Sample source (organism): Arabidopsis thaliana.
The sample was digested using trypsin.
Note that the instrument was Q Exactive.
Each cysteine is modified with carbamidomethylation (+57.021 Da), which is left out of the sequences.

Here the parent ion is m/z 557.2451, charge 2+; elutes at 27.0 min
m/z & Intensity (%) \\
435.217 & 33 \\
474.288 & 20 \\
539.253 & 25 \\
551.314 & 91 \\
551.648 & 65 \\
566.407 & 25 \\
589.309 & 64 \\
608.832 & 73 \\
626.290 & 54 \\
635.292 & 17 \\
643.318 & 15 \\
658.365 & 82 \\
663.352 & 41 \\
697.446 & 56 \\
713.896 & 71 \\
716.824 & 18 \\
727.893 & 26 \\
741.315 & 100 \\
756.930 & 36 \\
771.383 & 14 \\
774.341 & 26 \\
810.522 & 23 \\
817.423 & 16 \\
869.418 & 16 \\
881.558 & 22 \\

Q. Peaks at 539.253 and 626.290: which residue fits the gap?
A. A difference of 87.037 is observed; it matches serine (S), residue mass 87.032.

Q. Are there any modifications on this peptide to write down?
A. No, none.

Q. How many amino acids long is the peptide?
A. Peptide length = 9 residues.

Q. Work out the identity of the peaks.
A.
539.25: y4
626.29: y5
741.32: y6
869.42: y7
435.22: y7++

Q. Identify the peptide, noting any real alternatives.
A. DEKDSSYNR
Estimated confidence: 99%

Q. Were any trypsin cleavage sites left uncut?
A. Count: 1. Location: after K3.

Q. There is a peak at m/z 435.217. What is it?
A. You are looking at y7++ at m/z 435.217, which corresponds to the last 7 residues (KDSSYNR), charge 2+.